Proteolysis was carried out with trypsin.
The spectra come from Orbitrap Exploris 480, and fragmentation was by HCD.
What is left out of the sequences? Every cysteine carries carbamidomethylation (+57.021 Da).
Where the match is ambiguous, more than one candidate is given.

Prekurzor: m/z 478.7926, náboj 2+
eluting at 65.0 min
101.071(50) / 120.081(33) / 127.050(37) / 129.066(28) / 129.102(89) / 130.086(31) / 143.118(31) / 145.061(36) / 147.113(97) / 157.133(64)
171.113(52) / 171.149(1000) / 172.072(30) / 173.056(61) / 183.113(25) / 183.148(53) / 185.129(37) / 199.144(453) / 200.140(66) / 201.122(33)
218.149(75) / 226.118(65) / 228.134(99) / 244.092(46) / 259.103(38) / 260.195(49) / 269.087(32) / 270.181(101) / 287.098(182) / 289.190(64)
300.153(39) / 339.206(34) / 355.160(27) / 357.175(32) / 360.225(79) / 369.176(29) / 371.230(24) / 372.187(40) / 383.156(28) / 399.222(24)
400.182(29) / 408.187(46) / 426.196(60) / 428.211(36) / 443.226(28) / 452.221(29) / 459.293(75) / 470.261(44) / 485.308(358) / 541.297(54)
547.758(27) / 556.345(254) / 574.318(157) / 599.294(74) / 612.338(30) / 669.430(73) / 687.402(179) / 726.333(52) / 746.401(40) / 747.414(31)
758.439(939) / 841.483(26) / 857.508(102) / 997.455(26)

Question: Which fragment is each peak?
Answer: 147.113: y1 +K; 218.149: y2 +A; 289.190: y3 +A; 360.225: y4 +A; 459.293: y5 +V; 574.318: y6 +D; 687.402: y7 +L; 758.439: y8 +A; 857.508: y9 +V; 199.144: b2 +VV; 270.181: b3 +A; 129.102: y1-H2O; 130.086: y1-NH3; 200.140: y2-H2O; 201.122: y2-NH3; 171.149: a2; 143.118: internal VA-CO; 157.133: internal AL-CO; 171.113: internal VA; 185.129: internal AL; 300.153: internal ALD; 357.175: internal DVAA; 399.222: internal VALD

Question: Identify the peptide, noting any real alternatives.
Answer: VVALDVAAAK, 99%

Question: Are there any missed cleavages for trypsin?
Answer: Count: 0.

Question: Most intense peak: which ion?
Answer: m/z 171.149 is identified as a2, representing the first 2 residues (VV), charge 1+, minus CO.

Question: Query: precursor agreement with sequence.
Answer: The theoretical value, m/z 478.7924, yields a relative error of +0.4 ppm.

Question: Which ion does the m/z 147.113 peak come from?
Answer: Peak m/z 147.113 -> y1: the last residue (K), charge 1+.